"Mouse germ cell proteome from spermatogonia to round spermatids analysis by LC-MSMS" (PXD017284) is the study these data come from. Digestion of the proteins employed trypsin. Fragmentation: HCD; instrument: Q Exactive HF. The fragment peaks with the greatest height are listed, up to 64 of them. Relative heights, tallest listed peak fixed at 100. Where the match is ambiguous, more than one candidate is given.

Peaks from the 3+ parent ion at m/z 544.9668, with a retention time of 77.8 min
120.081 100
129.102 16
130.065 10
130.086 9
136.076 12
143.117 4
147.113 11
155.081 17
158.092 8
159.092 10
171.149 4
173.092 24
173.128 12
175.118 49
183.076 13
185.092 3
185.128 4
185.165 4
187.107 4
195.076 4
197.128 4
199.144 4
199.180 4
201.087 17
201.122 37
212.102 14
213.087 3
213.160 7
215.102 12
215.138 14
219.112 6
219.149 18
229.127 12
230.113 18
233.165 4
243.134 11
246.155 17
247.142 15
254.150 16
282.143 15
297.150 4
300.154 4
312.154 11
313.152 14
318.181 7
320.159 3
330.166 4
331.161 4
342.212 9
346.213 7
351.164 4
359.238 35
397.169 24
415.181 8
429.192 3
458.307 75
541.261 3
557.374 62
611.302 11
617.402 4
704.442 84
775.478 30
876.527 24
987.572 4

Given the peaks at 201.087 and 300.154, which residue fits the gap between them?
The spacing of 99.067 matches valine (V), whose residue mass is 99.068.

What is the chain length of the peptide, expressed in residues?
Residues: 15.

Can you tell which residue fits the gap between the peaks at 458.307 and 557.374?
The residue mass of valine (V) is 99.068, which matches the gap of 99.067.

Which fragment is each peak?
175.118 y1 +R; 246.155 y2 +A; 359.238 y3 +I; 458.307 y4 +V; 557.374 y5 +V; 704.442 y6 +F; 775.478 y7 +A; 876.527 y8 +T; 201.087 b2 +EA; 300.154 b3 +V; 415.181 b4 +D; 158.092 y1-NH3; 229.127 y2-NH3; 342.212 y3-NH3; 183.076 b2-H2O; 282.143 b3-H2O; 397.169 b4-H2O; 611.302 b6-H2O; 173.092 a2; 171.149 internal-VV-CO; 185.128 internal-IA; 185.165 internal-VI-CO; 187.107 internal-VD-CO; 197.128 internal-LT-H2O; 199.144 internal-VV; 212.102 internal-TQ-H2O; 213.160 internal-VI; 215.102 internal-VD; 215.138 internal-LT; 219.112 internal-AF; 219.149 internal-FV-CO; 230.113 internal-TQ; 247.142 internal-FV; 312.154 internal-DLT-H2O; 313.152 internal-TQT-H2O; 318.181 internal-AFV; 320.159 internal-TAF; 330.166 internal-DLT; 331.161 internal-TQT; 346.213 internal-FVV; 120.081 imm. F

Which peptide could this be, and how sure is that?
EAVDLTQTAFVVIAR, high

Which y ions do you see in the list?
y1, y2, y3, y4, y5, y6, y7 and y8.

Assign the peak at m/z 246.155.
m/z 246.155 is assigned as y2, that is, the last 2 residues (AR), charge 1+.

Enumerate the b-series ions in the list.
b2, b3 and b4.

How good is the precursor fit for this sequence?
The deviation from the calculated m/z of 544.9700 is -5.9 ppm.